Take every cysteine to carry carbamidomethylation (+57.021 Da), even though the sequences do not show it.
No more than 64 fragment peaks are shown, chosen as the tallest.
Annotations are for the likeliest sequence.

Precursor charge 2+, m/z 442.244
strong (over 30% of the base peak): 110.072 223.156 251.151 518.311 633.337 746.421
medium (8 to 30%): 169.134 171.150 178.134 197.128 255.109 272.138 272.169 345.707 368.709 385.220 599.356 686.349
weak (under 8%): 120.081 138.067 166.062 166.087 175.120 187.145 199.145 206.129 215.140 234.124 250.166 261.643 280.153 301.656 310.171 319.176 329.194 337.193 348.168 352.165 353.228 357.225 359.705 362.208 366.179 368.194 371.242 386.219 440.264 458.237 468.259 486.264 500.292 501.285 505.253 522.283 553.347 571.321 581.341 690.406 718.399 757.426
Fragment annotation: y1 = 166.087; y3 = 362.208; y4 = 518.311; y5 = 633.337; y6 = 746.421; b2 = 251.151; b3 = 366.179; b4 = 522.283; b4++ = 261.643; b5++ = 310.171; b6 = 718.399; b6++ = 359.705; y4-NH3 = 501.285; b3-H2O = 348.168; b4-NH3 = 505.253; b5-NH3++ = 301.656; a2 = 223.156; a6 = 690.406; int(PV-CO) = 169.134; int(PV) = 197.128; int(DR) = 272.138; int(RPV) = 353.228; int(LDR) = 385.220; int(DRPV) = 468.259; imm. H = 110.072; imm. F = 120.081
Matches:
1. HLDRPVF, 0.99
Molecular formula: C41H62N12O10
Share of listed intensity explained: 74%
Cleavages seen: 6 of 6
Organism: Homo sapiens
Neutral mass: 882.473 Da
Order taken from the database: none

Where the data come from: The sample is from Homo sapiens. Fragmentation | HCD.